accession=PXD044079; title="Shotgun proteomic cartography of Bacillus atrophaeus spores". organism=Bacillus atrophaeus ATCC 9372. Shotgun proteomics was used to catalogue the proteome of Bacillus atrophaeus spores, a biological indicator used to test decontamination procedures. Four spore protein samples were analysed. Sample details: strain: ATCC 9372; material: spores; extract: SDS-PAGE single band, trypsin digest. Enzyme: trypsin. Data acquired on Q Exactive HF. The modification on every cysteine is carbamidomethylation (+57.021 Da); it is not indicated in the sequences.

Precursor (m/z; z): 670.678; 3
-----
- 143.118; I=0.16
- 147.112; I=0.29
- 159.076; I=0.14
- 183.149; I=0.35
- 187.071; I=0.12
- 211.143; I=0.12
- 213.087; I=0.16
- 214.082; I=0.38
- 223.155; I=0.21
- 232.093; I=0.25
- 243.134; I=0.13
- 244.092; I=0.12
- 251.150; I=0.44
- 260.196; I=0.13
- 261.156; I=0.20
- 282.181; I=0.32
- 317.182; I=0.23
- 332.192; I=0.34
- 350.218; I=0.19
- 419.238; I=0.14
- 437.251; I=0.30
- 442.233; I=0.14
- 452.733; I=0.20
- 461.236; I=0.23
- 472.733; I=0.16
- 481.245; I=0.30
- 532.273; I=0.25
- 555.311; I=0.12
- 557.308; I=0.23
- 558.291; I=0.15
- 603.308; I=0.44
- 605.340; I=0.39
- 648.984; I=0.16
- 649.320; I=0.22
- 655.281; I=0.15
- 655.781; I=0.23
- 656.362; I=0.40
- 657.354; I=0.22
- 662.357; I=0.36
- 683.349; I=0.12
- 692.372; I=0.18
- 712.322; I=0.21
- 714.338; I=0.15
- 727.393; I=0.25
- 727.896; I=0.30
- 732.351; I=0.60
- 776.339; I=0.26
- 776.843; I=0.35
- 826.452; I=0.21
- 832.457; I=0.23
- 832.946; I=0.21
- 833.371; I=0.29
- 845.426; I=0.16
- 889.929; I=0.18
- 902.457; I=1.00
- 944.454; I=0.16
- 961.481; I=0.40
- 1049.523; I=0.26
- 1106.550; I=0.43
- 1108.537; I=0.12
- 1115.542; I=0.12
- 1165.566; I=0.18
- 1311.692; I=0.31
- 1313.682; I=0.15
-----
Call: HLVSPAGNQGFGLEAAEANK 90%
Mods: none; Molecular formula: C87H136N26O29; Calculated monoisotopic mass: 2008.9967 Da; Intensity explained: 49%; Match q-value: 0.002; Protein: Aconitate hydratase (BATR1942_07030, A0ABM5LX00); Position in protein: 403-422; Organism: Bacillus atrophaeus; Precursor neutral mass: 2009.012 Da; Order not shown by the fragments: H1-L2, P5-A6, N8-Q9
Identified fragments: y1 at 147.11, y2 at 261.16, y3 at 332.19, y4 at 461.24, y5 at 532.27, y6 at 603.31, y7 at 732.35, y9 at 902.46, y10 at 1049.52, y11 at 1106.55, b2 at 251.15, b3 at 350.22, b4 at 437.25, b6 at 605.34, b7 at 662.36, b9++ at 452.73, b10 at 961.48, b10++ at 481.25, b12 at 1165.57, y7-H2O at 714.34, b4-H2O at 419.24, b10-NH3 at 944.45, b10-NH3++ at 472.73, a2 at 223.16, internal LE at 243.13